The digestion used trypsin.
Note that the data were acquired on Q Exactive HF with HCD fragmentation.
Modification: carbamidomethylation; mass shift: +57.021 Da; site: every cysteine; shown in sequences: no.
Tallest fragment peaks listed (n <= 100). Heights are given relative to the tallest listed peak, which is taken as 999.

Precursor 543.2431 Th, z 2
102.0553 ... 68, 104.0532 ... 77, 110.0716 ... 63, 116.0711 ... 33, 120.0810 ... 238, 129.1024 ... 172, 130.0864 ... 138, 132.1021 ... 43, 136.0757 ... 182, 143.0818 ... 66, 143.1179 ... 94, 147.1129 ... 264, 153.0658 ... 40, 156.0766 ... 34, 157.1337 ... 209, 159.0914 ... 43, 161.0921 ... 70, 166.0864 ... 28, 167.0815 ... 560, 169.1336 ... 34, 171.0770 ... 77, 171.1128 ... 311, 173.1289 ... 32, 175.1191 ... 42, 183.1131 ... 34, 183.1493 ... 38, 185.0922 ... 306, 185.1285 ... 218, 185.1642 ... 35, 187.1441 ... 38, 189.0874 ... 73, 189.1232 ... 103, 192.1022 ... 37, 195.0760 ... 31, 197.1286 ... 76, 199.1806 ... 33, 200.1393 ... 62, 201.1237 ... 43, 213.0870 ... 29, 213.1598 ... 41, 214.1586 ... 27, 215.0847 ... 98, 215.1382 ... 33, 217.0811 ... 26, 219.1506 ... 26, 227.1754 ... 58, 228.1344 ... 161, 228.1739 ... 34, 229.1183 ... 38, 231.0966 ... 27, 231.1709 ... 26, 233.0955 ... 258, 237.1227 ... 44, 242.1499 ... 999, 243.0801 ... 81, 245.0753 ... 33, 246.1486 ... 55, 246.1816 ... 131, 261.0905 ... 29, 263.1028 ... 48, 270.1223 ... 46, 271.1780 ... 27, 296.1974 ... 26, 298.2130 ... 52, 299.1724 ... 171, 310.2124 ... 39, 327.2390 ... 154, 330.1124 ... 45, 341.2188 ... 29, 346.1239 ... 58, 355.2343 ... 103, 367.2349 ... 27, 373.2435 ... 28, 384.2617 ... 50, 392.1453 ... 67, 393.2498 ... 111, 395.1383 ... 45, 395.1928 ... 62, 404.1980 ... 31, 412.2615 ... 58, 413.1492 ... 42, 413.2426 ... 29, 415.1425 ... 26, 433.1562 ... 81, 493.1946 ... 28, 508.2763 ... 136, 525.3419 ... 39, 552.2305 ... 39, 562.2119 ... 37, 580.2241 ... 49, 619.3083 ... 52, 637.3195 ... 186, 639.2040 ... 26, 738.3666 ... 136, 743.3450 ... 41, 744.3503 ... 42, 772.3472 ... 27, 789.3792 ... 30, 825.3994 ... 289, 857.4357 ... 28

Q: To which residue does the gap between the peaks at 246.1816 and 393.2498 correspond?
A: A gap of 147.0682 fits phenylalanine (F), residue mass 147.0684.

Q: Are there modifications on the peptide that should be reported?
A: No, none to report.

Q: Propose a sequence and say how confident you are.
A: {"EMSTEDFVK": "almost certain, 99%"}

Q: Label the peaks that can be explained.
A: 102.06 (a1) | 104.05 (imm M) | 120.08 (imm F) | 129.10 (y1-H2O) | 130.09 (y1-NH3) | 147.11 (y1) | 233.10 (a2) | 243.08 (b2-H2O) | 246.18 (y2) | 261.09 (b2) | 330.11 (b3-H2O) | 346.12 (int(TED)) | 392.15 (int(EDF)) | 393.25 (y3) | 404.20 (y7-H2O(2+)) | 433.16 (int(STED)) | 493.19 (int(TEDF)) | 508.28 (y4) | 619.31 (y5-H2O) | 637.32 (y5) | 738.37 (y6) | 825.40 (y7)

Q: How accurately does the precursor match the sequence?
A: The computed m/z is 543.2446; the error is therefore -2.8 ppm.